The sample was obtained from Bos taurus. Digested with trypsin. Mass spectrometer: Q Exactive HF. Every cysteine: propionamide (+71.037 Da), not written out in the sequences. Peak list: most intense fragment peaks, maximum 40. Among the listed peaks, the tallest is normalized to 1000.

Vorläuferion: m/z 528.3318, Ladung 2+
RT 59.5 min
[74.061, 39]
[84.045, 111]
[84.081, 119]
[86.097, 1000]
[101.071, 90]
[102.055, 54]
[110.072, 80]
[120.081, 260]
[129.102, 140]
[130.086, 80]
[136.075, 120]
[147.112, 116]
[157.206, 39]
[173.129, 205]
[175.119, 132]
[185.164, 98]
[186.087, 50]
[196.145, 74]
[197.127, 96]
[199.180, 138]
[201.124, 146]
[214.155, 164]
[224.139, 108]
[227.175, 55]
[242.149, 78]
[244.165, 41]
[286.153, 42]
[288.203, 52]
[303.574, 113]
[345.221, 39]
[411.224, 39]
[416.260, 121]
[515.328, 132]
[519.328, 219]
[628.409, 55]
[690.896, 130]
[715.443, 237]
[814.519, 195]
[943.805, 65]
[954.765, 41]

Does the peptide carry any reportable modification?
No, none to report.

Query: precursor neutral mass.
1054.649 Da, from (m/z − 1.00728) × 2.

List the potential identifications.
QLVSLVAGLR
Confidence in the match: 0.99

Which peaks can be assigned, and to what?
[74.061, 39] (?)
[84.045, 111] (Imm-Q-17)
[84.081, 119] (?)
[86.097, 1000] (Imm-L/I)
[101.071, 90] (a1)
[102.055, 54] (?)
[110.072, 80] (?)
[120.081, 260] (?)
[129.102, 140] (?)
[130.086, 80] (?)
[136.075, 120] (?)
[147.112, 116] (?)
[157.206, 39] (?)
[173.129, 205] (int(SL-28))
[175.119, 132] (y1)
[185.164, 98] (?)
[186.087, 50] (?)
[196.145, 74] (?)
[197.127, 96] (?)
[199.180, 138] (?)
[201.124, 146] (int(SL))
[214.155, 164] (a2)
[224.139, 108] (b2-18)
[227.175, 55] (?)
[242.149, 78] (b2)
[244.165, 41] (?)
[286.153, 42] (?)
[288.203, 52] (y2)
[303.574, 113] (?)
[345.221, 39] (y3)
[411.224, 39] (b4-17)
[416.260, 121] (y4)
[515.328, 132] (y5)
[519.328, 219] (precursor-18^2)
[628.409, 55] (y6)
[690.896, 130] (?)
[715.443, 237] (y7)
[814.519, 195] (y8)
[943.805, 65] (?)
[954.765, 41] (?)

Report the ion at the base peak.
The ion observed at m/z 86.097 is Imm-L/I. It represents the immonium ion of leucine or isoleucine.

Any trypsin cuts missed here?
No missed cleavages.

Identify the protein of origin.
Peroxisomal ATPase PEX1 (PEX1, E1BPU3), residues 581 to 590.

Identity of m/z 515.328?
m/z 515.328 = y5; the last 5 residues (VAGLR), charge 1+.